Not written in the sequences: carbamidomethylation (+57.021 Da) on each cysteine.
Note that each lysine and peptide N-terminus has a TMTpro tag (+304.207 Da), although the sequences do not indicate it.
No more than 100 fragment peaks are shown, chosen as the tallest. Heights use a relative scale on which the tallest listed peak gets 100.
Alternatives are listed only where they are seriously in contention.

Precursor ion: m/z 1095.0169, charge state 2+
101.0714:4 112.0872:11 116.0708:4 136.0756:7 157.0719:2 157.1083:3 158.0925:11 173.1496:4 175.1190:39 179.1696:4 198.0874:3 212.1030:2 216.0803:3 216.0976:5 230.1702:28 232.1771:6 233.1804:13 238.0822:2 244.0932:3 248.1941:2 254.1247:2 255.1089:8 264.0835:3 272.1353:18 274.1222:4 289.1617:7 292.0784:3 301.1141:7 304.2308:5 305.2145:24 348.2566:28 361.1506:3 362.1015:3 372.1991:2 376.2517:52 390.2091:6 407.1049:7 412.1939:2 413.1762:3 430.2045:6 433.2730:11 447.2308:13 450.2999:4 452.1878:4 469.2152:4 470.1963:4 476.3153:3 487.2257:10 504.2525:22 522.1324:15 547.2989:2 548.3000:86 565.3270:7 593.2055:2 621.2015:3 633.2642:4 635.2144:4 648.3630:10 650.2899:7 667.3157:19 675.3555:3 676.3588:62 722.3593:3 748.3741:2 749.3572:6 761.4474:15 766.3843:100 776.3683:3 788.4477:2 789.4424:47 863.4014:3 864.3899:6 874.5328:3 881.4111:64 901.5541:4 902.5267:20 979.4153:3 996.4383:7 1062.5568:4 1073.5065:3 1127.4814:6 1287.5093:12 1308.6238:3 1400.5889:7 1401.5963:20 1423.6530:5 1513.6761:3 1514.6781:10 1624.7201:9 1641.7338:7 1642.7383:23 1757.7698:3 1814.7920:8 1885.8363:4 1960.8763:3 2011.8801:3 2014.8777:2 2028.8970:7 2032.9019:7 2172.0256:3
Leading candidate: AGDQIICMDDVYGGTNR (prob. 99%)
Mods: only the fixed ones
Calculated monoisotopic mass: 2188.0213 Da
Precursor mass error: -1.0 ppm
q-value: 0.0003
Taxon: Homo sapiens
Order not shown by the fragments: none
What each peak is: 101.0714 is Imm-Q, 112.0872 is Imm-R-NH3, 136.0756 is Imm-Y, 157.1083 is y1-H2O+, 158.0925 is y1-NH3+, 175.1190 is y1+, 198.0874 is TN-H2O internal, 216.0976 is TN internal, 244.0932 is DQ internal, 264.0835 is CM-CO internal, 272.1353 is y2-NH3+, 274.1222 is IC internal, 289.1617 is y2+, 292.0784 is CM internal, 301.1141 is GDQ internal, 305.2145 is whole tag, 348.2566 is a1+, 362.1015 is MDD internal, 372.1991 is y3-H2O+, 376.2517 is b1+, 390.2091 is y3+, 407.1049 is CMD internal, 430.2045 is y4-NH3+, 433.2730 is b2+, 447.2308 is y4+, 487.2257 is y5-NH3+, 504.2525 is y5+, 522.1324 is CMDD internal, 548.3000 is b3+, 648.3630 is a4+, 650.2899 is y6-NH3+, 667.3157 is y6+, 676.3588 is b4+, 748.3741 is y7-H2O+, 749.3572 is y7-NH3+, 761.4474 is a5+, 766.3843 is y7+, 789.4424 is b5+, 863.4014 is y8-H2O+, 864.3899 is y8-NH3+, 874.5328 is a6+, 881.4111 is y8+, 902.5267 is b6+, 979.4153 is y9-NH3+, 996.4383 is y9+, 1062.5568 is b7+, 1127.4814 is y10+, 1287.5093 is y11+, 1308.6238 is b9+, 1400.5889 is y12+, 1423.6530 is b10+, 1513.6761 is y13+, 1624.7201 is y14-NH3+, 1641.7338 is y14+

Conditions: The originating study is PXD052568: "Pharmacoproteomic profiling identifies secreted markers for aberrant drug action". Sampled organism(s): Homo sapiens. Experimental condition: strain: HepaRG. The protein sample was treated with trypsin for digestion.